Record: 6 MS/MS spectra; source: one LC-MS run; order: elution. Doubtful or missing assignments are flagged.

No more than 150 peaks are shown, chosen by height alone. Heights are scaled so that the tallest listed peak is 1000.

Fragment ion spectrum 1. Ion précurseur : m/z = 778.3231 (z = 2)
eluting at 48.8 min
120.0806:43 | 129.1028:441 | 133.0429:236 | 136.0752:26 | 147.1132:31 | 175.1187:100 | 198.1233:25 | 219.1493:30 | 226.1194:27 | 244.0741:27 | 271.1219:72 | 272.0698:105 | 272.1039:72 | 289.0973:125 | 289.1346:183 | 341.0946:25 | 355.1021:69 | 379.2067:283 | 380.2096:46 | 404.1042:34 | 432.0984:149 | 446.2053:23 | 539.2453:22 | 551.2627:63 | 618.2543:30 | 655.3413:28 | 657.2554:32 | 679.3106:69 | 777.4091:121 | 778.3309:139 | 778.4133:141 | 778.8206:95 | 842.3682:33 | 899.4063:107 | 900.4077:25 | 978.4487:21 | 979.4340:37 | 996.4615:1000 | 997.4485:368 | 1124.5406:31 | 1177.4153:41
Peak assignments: 175.1187 is y1 +R, 379.2067 is y3 +GF, 551.2627 is y5 +GD, 679.3106 is y6 +Q, 842.3682 is y7 +Y, 899.4063 is y8 +G, 996.4615 is y9 +P, 1124.5406 is y10 +K, 272.0698 is b2 +C(cam)Q(-nh3), 432.0984 is b3 +C(cam), 657.2554 is b5 +KP, 1177.4153 is b10, 978.4487 is y9-H2O, 979.4340 is y9-NH3, 133.0429 is a1, 244.0741 is a2, 404.1042 is a3, 289.1346 is int C(cam)K, 446.2053 is int PGYQ, 618.2543 is int PGYQGD, 120.0806 is immonium F, 136.0752 is immonium Y, 380.2096 is y3+i, 900.4077 is y8+i
Shortlist:
* C(cam)Q(-nh3)C(cam)KPGYQGDGFR (75%)
* anything else (25%)

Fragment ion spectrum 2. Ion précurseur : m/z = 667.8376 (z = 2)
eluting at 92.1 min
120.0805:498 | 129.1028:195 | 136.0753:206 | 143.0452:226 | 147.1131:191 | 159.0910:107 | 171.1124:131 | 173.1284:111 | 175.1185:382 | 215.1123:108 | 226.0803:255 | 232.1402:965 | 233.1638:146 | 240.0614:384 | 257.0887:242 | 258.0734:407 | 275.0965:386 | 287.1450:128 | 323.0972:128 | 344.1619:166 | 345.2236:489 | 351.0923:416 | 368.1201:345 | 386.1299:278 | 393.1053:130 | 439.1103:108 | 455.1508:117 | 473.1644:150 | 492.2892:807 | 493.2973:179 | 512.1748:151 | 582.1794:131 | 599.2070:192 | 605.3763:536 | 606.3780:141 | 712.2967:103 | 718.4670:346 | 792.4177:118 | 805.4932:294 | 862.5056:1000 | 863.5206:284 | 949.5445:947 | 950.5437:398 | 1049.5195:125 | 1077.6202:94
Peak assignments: 175.1185 is y1 +R, 232.1402 is y2 +G, 345.2236 is y3 +I, 492.2892 is y4 +F, 605.3763 is y5 +L, 718.4670 is y6 +L, 805.4932 is y7 +S, 862.5056 is y8 +G, 949.5445 is y9 +S, 258.0734 is b2 +(fo)-DN, 386.1299 is b3 +Q, 473.1644 is b4 +S, 215.1123 is y2-NH3, 240.0614 is b2-H2O, 368.1201 is b3-H2O, 455.1508 is b4-H2O, 512.1748 is b5-H2O, 599.2070 is b6-H2O, 171.1124 is int IG, 120.0805 is immonium F, 493.2973 is y4+i, 606.3780 is y5+i, 950.5437 is y9+i
Shortlist:
* (fo)-DNQSGSLLFIGR (85%)
* anything else (15%)

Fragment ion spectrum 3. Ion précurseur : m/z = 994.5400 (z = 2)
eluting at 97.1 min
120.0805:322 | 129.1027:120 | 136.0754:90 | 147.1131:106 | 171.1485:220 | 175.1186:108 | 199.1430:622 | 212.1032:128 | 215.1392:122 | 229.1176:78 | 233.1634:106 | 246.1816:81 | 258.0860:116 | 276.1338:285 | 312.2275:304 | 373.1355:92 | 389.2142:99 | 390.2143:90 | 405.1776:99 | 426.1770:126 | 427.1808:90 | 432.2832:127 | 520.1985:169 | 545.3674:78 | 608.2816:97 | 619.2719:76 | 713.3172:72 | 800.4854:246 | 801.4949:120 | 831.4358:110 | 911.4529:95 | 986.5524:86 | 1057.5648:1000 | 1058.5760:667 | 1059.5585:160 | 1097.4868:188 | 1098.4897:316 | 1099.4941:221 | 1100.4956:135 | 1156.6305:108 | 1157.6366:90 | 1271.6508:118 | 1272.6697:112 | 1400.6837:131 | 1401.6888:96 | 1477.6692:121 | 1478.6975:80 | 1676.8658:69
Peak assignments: 147.1131 is y1 +K, 246.1816 is y2 +V, 432.2832 is y4 +SV, 545.3674 is y5 +L, 800.4854 is y8 +PAS, 1057.5648 is y10 +PC(cam), 1156.6305 is y11 +V, 1271.6508 is y12 +D, 1400.6837 is y13 +E, 199.1430 is b2 +VV, 312.2275 is b3 +I, 831.4358 is b7, 129.1027 is y1-H2O, 171.1485 is a2, 276.1338 is int FQ, 373.1355 is int QED, 389.2142 is int IFQ, 405.1776 is int FQE, 426.1770 is int PC(cam)PA, 520.1985 is int FQED, 120.0805 is immonium F, 801.4949 is y8+i, 1058.5760 is y10+i, 1157.6366 is y11+i, 1401.6888 is y13+i
Shortlist:
* VVIFQEDVPC(cam)PASLSVVK with an M+1 precursor (99%)

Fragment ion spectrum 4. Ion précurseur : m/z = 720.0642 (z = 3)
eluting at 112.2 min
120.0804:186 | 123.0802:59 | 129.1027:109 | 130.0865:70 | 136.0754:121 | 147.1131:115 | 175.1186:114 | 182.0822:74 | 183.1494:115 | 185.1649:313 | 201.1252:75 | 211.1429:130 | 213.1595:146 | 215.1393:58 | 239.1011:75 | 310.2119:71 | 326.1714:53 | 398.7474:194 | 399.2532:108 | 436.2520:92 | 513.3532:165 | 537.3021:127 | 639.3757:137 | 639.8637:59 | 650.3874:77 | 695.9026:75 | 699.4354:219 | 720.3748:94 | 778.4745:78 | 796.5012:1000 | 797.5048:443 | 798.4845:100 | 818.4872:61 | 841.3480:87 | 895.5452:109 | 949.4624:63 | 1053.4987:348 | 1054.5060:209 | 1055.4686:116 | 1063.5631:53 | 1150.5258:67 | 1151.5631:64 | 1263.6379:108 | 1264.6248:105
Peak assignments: 147.1131 is y1 +K, 699.4354 is y6, 796.5012 is y7 +P, 398.7474 is y7^2, 895.5452 is y8 +V, 213.1595 is b2 +LV, 1053.4987 is b9, 1150.5258 is b10 +P, 1263.6379 is b11 +L, 129.1027 is y1-H2O, 130.0865 is y1-NH3, 778.4745 is y7-H2O, 185.1649 is a2, 183.1494 is int PL-CO, 211.1429 is int PL, 215.1393 is int LT, 310.2119 is int PLV, 326.1714 is int DPL, 436.2520 is int PPQL, 537.3021 is int PPQLT, 650.3874 is int PPQLTI, 120.0804 is immonium F, 399.2532 is y7^2+i, 797.5048 is y7+i, 1054.5060 is b9+i
Shortlist:
* LVDQEFLADPLVPPQLTIK and a sodium ion in place of a proton (+21.982 Da), position not fixed by the fragments (40%)
* anything else (60%)

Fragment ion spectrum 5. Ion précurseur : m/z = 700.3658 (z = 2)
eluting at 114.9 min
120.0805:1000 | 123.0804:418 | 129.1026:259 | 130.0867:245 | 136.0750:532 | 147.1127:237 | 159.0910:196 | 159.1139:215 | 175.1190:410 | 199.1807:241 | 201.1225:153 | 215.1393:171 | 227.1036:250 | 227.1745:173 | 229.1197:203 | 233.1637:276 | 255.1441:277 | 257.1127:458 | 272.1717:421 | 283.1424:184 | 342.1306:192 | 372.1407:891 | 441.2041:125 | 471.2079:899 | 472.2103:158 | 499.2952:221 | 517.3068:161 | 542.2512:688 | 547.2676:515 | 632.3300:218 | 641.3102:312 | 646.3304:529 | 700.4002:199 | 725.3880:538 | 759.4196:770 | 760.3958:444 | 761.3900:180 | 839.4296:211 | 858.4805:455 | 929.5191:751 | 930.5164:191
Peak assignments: 175.1190 is y1 +R, 272.1717 is y2 +P, 547.2676 is y5 +GSM, 646.3304 is y6 +V, 759.4196 is y7 +L, 858.4805 is y8 +V, 929.5191 is y9 +A, 257.1127 is b2 +(fo)-DL, 372.1407 is b3 +D, 471.2079 is b4 +V, 542.2512 is b5 +A, 641.3102 is b6 +V, 255.1441 is y2-NH3, 229.1197 is a2, 472.2103 is b4+i, 930.5164 is y9+i
Shortlist:
* (fo)-DLDVAVLVGSMPR (90%)

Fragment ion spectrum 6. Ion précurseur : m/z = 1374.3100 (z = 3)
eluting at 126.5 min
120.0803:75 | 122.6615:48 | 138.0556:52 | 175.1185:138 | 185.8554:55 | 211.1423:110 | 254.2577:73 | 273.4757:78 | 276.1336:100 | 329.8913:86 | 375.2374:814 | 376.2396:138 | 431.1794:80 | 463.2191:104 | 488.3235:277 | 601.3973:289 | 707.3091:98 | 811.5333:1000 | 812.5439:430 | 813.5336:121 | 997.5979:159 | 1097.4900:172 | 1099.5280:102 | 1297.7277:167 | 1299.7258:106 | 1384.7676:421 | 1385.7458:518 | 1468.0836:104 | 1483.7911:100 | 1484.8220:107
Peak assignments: 175.1185 is y1 +R, 375.2374 is y3 +SL, 488.3235 is y4 +I, 601.3973 is y5 +L, 811.5333 is y7 +PI, 997.5979 is y9 +AD, 1297.7277 is y12 +GQD, 1384.7676 is y13 +S, 1483.7911 is y14 +V, 463.2191 is b4, 1097.4900 is b9, 211.1423 is int PI, 276.1336 is int FQ, 120.0803 is immonium F, 376.2396 is y3+i, 812.5439 is y7+i
Shortlist:
* SDLFQDDLYPDTAGPDAALEAEDWVSGQDADPILISLR with an M+2 precursor (50%)
* SDLFQDDLYPDTAGPDAALEAEDWVSGQ(deam)DADPILISLR with an M+1 precursor (35%)
The extra dalton could be deamidation or an isotope peak.

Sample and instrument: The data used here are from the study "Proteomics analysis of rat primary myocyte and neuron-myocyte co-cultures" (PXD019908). The biological source of the sample is Rattus norvegicus. The sample: material: neonatal cardiomyocyte and sympathetic neuron co-culture cells; treatment: co-culture with sympathetic stellate neurons. The enzyme used for digestion was trypsin. Which instrument? Q Exactive.